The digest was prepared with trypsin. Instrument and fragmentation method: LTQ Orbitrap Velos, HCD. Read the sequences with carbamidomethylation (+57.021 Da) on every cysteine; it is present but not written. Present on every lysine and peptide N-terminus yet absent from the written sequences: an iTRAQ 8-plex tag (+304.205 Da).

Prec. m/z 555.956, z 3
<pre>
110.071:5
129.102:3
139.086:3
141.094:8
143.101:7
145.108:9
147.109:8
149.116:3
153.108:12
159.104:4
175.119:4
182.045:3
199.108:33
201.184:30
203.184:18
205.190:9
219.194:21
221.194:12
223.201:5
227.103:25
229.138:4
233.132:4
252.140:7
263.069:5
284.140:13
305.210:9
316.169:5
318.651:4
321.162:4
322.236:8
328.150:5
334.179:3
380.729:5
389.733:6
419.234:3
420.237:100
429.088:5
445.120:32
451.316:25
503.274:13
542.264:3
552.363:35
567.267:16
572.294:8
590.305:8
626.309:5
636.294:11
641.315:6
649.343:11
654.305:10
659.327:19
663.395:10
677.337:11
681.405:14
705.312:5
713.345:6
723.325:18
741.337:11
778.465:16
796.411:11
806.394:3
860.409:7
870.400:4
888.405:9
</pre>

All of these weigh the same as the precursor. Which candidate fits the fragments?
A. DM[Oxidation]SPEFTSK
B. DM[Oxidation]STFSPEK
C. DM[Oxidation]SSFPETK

C; DM[Oxidation]SSFPETK.

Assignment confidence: very high
Peak annotations: 305.210 whole tag | 328.150 internal-PET | 380.729 y4-H2O++ | 389.733 y4++ | 420.237 b1 | 451.316 y1 | 503.274 b2-CH4SO | 552.363 y2 | 567.267 b2 | 590.305 b3-CH4SO | 626.309 a3 | 636.294 b3-H2O | 654.305 b3 | 663.395 y3-H2O | 677.337 b4-CH4SO | 681.405 y3 | 713.345 a4 | 723.325 b4-H2O | 741.337 b4 | 778.465 y4 | 860.409 a5 | 870.400 b5-H2O | 888.405 b5